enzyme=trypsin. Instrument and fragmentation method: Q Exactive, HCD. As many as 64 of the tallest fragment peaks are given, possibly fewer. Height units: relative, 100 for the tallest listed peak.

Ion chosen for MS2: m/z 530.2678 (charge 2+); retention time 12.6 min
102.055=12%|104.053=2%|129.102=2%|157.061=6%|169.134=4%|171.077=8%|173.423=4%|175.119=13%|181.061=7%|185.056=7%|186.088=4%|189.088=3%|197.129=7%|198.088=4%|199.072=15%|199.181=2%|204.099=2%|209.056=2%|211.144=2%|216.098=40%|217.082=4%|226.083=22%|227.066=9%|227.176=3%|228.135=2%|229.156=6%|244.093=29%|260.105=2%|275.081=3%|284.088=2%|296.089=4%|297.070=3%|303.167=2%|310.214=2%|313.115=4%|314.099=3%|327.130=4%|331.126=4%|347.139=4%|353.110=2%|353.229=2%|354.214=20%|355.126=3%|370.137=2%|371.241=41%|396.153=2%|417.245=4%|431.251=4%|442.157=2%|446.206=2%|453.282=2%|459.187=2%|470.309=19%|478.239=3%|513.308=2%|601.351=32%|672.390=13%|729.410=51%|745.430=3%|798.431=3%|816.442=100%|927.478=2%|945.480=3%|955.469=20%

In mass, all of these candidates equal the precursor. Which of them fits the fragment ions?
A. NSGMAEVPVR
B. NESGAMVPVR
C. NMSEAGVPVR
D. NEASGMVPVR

B = NESGAMVPVR.

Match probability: 99%
What each peak is:
E immonium 102.055
M immonium 104.053
internal VP-CO 169.134
y1 175.119
internal ES-CO 189.088
internal VP 197.129
internal ES-H2O 199.072
a2 216.098
internal ES 217.082
b2-H2O 226.083
b2-NH3 227.066
b2 244.093
internal GAM 260.105
b3-H2O 313.115
b3-NH3 314.099
b3 331.126
internal SGAM 347.139
y3-H2O 353.229
y3-NH3 354.214
b4-H2O 370.137
y3 371.241
b5-NH3 442.157
y4-NH3 453.282
b5 459.187
y4 470.309
y5 601.351
y6 672.390
y7 729.410
y8-H2O 798.431
y8 816.442
y9-H2O 927.478
y9 945.480